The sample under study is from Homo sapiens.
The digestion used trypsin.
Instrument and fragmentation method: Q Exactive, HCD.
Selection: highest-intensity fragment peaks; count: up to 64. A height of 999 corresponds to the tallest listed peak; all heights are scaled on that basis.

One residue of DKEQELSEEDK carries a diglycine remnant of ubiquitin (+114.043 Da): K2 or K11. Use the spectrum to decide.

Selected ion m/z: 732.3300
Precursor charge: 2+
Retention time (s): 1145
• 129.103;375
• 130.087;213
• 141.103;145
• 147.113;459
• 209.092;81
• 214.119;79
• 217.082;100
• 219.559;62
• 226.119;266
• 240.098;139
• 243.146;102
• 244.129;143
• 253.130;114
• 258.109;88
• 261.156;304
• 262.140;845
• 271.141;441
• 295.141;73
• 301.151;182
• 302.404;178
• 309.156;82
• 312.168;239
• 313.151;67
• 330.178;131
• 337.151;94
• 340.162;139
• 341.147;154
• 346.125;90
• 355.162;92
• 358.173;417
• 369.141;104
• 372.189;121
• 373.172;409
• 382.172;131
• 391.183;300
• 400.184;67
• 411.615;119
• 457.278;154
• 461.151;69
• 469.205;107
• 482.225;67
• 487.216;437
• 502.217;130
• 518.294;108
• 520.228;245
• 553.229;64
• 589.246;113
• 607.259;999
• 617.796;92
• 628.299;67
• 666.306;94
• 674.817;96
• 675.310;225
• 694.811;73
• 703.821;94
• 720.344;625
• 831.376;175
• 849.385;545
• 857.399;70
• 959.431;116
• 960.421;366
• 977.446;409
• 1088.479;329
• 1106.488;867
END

Ion(s) y2 at 262.140, y5 at 607.259 and y9 at 1106.488: match for K2, no match for K11. The site is K2: DK[GG]EQELSEEDK.

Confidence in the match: 0.99
Fragment annotation:
ion	m/z
y1	147.113
y2	262.140
y3	391.183
y4	520.228
y5	607.259
y6	720.344
y7	849.385
y8	977.446
y9	1106.488
y10²⁺	674.817
b2	358.173
b3	487.216
b6	857.399
y1-H2O	129.103
y1-NH3	130.087
y2-H2O	244.129
y3-H2O	373.172
y4-H2O	502.217
y5-H2O	589.246
y7-H2O	831.376
y8-H2O	959.431
y8-NH3	960.421
y9-H2O	1088.479
y10-NH3²⁺	666.306
b2-H2O	340.162
b2-NH3	341.147
b3-H2O	469.205
a2	330.178
int. SE	217.082
int. EQ-H2O	240.098
int. EQ	258.109
int. SEE	346.125
int. K[GG]E	372.189
int. SEED	461.151